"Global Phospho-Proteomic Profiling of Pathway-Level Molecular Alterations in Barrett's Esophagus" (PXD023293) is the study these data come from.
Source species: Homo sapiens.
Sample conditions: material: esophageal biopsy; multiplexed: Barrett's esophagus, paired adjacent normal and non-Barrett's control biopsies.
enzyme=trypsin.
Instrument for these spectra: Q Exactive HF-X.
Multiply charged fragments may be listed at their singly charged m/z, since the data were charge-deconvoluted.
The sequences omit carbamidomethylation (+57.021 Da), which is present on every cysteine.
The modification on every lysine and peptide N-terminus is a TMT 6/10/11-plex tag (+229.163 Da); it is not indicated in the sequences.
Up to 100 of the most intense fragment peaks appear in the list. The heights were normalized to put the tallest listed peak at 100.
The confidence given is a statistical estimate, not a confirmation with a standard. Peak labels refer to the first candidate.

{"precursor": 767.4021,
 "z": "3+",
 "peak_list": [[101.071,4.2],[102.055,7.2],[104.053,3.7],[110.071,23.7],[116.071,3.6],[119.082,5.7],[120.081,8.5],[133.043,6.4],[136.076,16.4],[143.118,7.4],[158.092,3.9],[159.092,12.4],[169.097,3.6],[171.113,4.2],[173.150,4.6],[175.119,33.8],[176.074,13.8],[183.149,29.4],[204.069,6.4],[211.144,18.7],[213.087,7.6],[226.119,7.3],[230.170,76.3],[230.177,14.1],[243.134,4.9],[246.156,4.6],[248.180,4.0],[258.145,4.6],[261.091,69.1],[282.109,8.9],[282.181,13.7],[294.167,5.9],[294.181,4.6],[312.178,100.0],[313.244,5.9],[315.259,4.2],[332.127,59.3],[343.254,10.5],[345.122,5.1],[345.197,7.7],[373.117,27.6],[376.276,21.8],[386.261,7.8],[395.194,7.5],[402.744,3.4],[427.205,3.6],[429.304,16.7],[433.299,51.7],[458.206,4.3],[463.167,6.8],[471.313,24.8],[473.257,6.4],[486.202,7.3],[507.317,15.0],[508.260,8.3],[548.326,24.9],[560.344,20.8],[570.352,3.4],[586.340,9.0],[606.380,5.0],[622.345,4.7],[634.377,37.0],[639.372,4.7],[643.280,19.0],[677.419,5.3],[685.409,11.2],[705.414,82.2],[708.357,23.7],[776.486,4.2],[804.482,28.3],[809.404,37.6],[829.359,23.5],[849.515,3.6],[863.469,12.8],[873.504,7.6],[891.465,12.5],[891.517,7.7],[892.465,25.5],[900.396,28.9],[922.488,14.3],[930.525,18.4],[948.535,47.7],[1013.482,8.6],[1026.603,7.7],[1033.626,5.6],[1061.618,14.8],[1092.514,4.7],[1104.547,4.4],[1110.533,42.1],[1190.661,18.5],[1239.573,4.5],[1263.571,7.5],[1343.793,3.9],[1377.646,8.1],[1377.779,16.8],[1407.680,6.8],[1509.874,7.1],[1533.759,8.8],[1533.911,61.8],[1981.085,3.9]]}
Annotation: [(175.119, "y1 +R"), (312.178, "y2 +H"), (427.205, "y3 +D"), (643.280, "y5 +SE"), (829.359, "y6 +W"), (900.396, "y7 +A"), (1013.482, "y8 +L"), (1110.533, "y9 +P"), (1239.573, "y10 +E"), (343.254, "b1 +L"), (471.313, "b2 +Q"), (634.377, "b3 +Y"), (705.414, "b4 +A"), (804.482, "b5 +V"), (891.517, "b6 +S"), (948.535, "b7 +G"), (1061.618, "b8 +L"), (1190.661, "b9 +E"), (158.092, "y1-17"), (294.167, "y2-18"), (1092.514, "y9-18"), (873.504, "b6-18"), (930.525, "b7-18"), (315.259, "a1"), (606.380, "a3"), (677.419, "a4"), (776.486, "a5"), (1033.626, "a8"), (258.145, "internal-AVS"), (282.181, "internal-PLA"), (101.071, "immonium Q"), (102.055, "immonium E"), (110.071, "immonium H"), (136.076, "immonium Y"), (159.092, "immonium W"), (230.170, "cleaved tag")]
Candidate sequences: {"LQYAVSGLEPLAWSEDHR": "99%"}
Modified residues: only the fixed ones | Monoisotopic mass: 2299.1800 Da | Backbone bonds with an ion: 16 of 17 | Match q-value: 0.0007 | Protein match: General transcription factor 3C polypeptide 4 (GTF3C4, Q9UKN8) | Organism: Homo sapiens